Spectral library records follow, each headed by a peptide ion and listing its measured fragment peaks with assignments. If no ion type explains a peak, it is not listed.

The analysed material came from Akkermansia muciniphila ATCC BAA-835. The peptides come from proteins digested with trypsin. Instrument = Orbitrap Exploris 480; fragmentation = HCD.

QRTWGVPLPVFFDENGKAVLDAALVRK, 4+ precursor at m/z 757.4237
x:120.080 rel:16 ion:imm(F)
x:129.102 rel:20 ion:y1-H2O
x:159.092 rel:4 ion:imm(W)
x:169.134 rel:21 ion:internal VP-CO
x:183.149 rel:17 ion:internal PL-CO
x:185.165 rel:7 ion:internal VL-CO
x:197.129 rel:16 ion:internal VP
x:200.139 rel:6 ion:internal KA
x:211.144 rel:9 ion:internal PL
x:213.160 rel:5 ion:internal VL
x:344.196 rel:8 ion:internal PVF
x:364.695 rel:10 ion:b6^2
x:399.225 rel:8 ion:internal AVLD
x:413.222 rel:40 ion:b7^2
x:469.763 rel:8 ion:b8^2
x:515.369 rel:6 ion:y4
x:518.291 rel:11 ion:b9^2
x:586.404 rel:5 ion:y5
x:629.314 rel:18 ion:b5
x:657.445 rel:14 ion:y6
x:681.676 rel:6 ion:b18^3
x:697.052 rel:40 ion:y19^3
x:700.390 rel:17 ion:a6
x:728.383 rel:87 ion:b6
x:742.442 rel:8 ion:y14^2
x:772.471 rel:14 ion:y7
x:799.951 rel:16 ion:y15^2
x:873.484 rel:25 ion:y16^2
x:938.520 rel:65 ion:b8
x:947.015 rel:55 ion:y17^2
x:984.625 rel:8 ion:y9
x:996.553 rel:12 ion:y18^2
x:1036.571 rel:9 ion:y19-NH3^2
x:1045.077 rel:100 ion:y19^2
x:1055.656 rel:12 ion:y10
x:1134.658 rel:6 ion:b10
Chance of being right: 99%

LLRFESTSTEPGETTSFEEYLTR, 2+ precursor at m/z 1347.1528
x:157.109 rel:3 ion:y1-H2O
x:175.119 rel:20 ion:y1
x:259.139 rel:2 ion:y2-NH3
x:276.166 rel:4 ion:y2
x:372.225 rel:3 ion:y3-NH3
x:383.278 rel:9 ion:b3
x:389.248 rel:3 ion:y3
x:535.290 rel:3 ion:y4-NH3
x:552.312 rel:28 ion:y4
x:642.361 rel:3 ion:b5-NH3
x:659.388 rel:18 ion:b5
x:681.362 rel:19 ion:y5
x:746.429 rel:3 ion:b6
x:810.400 rel:4 ion:y6
x:847.477 rel:5 ion:b7
x:934.489 rel:3 ion:b8
x:1035.565 rel:5 ion:b9
x:1044.492 rel:4 ion:y8
x:1145.553 rel:5 ion:y9
x:1146.574 rel:4 ion:b10-H2O
x:1164.587 rel:57 ion:b10
x:1234.056 rel:5 ion:y21^2
x:1246.579 rel:14 ion:y10
x:1338.158 rel:38 ion:p-H2O^2
x:1338.651 rel:100 ion:p-NH3^2
x:1447.719 rel:10 ion:b13
x:1529.708 rel:40 ion:y13
x:1658.732 rel:3 ion:y14
x:2034.917 rel:5 ion:y18
Chance of being right: 99%

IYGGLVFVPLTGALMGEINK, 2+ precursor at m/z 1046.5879
x:120.081 rel:6 ion:imm(F)
x:129.102 rel:11 ion:y1-H2O
x:136.075 rel:6 ion:imm(Y)
x:157.134 rel:3 ion:internal AL-CO
x:183.149 rel:6 ion:internal PL-CO
x:185.128 rel:5 ion:internal AL
x:211.145 rel:3 ion:internal PL
x:228.134 rel:6 ion:internal IN
x:247.144 rel:3 ion:internal VF
x:249.159 rel:7 ion:a2
x:261.157 rel:4 ion:y2
x:277.155 rel:4 ion:b2
x:278.114 rel:5 ion:internal YGG
x:327.203 rel:11 ion:internal GGLV
x:363.204 rel:11 ion:a4
x:374.238 rel:2 ion:y3
x:391.197 rel:22 ion:b4
x:476.288 rel:12 ion:a5
x:504.281 rel:8 ion:b5
x:553.333 rel:5 ion:internal PLTGAL
x:560.303 rel:8 ion:y5
x:575.355 rel:8 ion:a6
x:603.351 rel:10 ion:b6
x:622.349 rel:3 ion:y12^2
x:691.349 rel:9 ion:y6
x:722.426 rel:6 ion:a7
x:736.404 rel:10 ion:y14-H2O^2
x:750.421 rel:11 ion:b7
x:804.433 rel:8 ion:y7
x:821.493 rel:2 ion:a8
x:849.486 rel:6 ion:b8
x:932.491 rel:9 ion:y9
x:1033.544 rel:9 ion:y10
x:1146.616 rel:3 ion:y11
x:1225.654 rel:4 ion:y12-H2O
x:1226.661 rel:5 ion:y12-NH3
x:1243.673 rel:100 ion:y12
x:1342.739 rel:16 ion:y13
x:1489.808 rel:17 ion:y14
x:1490.810 rel:23 ion:y14 isotope
x:1588.880 rel:8 ion:y15
Chance of being right: 90%

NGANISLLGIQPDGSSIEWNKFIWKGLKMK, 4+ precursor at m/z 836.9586
x:101.071 rel:22 ion:imm(Q)
x:120.080 rel:9 ion:imm(F)
x:129.102 rel:15 ion:y1-H2O
x:143.118 rel:12 ion:internal LG-CO
x:159.092 rel:4 ion:imm(W)
x:171.112 rel:7 ion:internal LG
x:172.072 rel:11 ion:b2
x:173.129 rel:4 ion:internal IS-CO
x:200.140 rel:9 ion:internal NI-CO
x:201.124 rel:7 ion:internal IS
x:228.135 rel:11 ion:internal NI
x:242.151 rel:6 ion:internal IQ
x:243.108 rel:10 ion:b3
x:284.198 rel:4 ion:internal LLG
x:299.171 rel:11 ion:internal ANI
x:340.126 rel:4 ion:b4-NH3
x:357.149 rel:11 ion:b4
x:412.253 rel:5 ion:internal LGIQ
x:442.242 rel:4 ion:a5
x:453.210 rel:6 ion:b5-NH3
x:470.235 rel:9 ion:b5
x:539.258 rel:5 ion:b6-H2O
x:540.244 rel:4 ion:b6-NH3
x:557.266 rel:5 ion:b6
x:576.357 rel:9 ion:y5
x:652.347 rel:6 ion:b7-H2O
x:653.329 rel:7 ion:b7-NH3
x:670.355 rel:7 ion:b7
x:704.444 rel:4 ion:y6
x:755.404 rel:15 ion:y19^3
x:766.412 rel:7 ion:b8-NH3
x:783.430 rel:5 ion:b8
x:822.450 rel:9 ion:b9-H2O
x:823.434 rel:14 ion:b9-NH3
x:840.454 rel:20 ion:b9
x:854.466 rel:4 ion:y13^2
x:890.536 rel:8 ion:y7
x:936.511 rel:5 ion:b10-NH3
x:953.528 rel:4 ion:b10
x:954.523 rel:13 ion:y15^2
x:1026.561 rel:15 ion:y17^2
x:1084.066 rel:6 ion:y18^2
x:1084.572 rel:11 ion:y18^2 isotope
x:1123.587 rel:6 ion:y19-H2O^2
x:1124.090 rel:15 ion:y19-NH3^2
x:1132.604 rel:100 ion:y19^2
x:1187.613 rel:6 ion:y20-H2O^2
x:1188.124 rel:18 ion:y20-NH3^2
x:1188.619 rel:28 ion:y20-NH3^2 isotope
x:1196.634 rel:8 ion:y20^2
x:1273.181 rel:4 ion:y22-NH3^2
x:1281.684 rel:7 ion:y22^2
x:1282.190 rel:14 ion:y22^2 isotope
Chance of being right: 90%